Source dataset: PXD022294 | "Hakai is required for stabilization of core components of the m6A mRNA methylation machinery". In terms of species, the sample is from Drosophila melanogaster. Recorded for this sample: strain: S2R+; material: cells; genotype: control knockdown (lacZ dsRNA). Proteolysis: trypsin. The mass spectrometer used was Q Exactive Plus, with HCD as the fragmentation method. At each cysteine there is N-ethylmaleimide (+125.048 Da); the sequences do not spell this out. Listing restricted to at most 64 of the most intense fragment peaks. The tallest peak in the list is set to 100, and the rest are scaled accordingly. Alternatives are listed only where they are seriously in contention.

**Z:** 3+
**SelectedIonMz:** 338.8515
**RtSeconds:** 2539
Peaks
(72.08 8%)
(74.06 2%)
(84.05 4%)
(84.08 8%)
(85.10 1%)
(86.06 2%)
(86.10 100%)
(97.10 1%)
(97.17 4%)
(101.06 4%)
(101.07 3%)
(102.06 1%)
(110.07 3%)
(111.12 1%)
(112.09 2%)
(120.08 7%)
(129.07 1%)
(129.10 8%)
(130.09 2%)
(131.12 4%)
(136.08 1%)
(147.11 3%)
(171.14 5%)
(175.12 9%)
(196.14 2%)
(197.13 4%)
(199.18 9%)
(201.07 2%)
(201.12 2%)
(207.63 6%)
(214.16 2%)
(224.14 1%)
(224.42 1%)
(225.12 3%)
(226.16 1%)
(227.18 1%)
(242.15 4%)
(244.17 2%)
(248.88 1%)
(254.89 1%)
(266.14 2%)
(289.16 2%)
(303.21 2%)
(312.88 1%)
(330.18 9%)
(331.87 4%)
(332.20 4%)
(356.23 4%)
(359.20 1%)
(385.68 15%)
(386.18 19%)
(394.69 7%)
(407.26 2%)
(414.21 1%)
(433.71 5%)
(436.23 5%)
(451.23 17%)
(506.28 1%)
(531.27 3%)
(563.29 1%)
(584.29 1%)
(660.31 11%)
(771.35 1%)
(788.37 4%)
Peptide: IIQECKR, 0.99
PTMs: only the fixed ones; Calculated monoisotopic mass: 1013.5328 Da; Mass error: -0.1 ppm; Organism: Drosophila melanogaster
Identified fragments: 175.12 y1 | 303.21 y2 | 531.27 y3 | 266.14 y3(2+) | 660.31 y4 | 788.37 y5 | 394.69 y5(2+) | 451.23 y6(2+) | 227.18 b2 | 771.35 y5-NH3 | 385.68 y5-H2O(2+) | 386.18 y5-NH3(2+) | 199.18 a2 | 214.16 int(IQ-CO) | 242.15 int(IQ) | 84.05 immonium E-H2O | 84.08 immonium K-NH3 | 86.10 immonium L/I | 101.07 immonium Q | 102.06 immonium E | 112.09 immonium R-NH3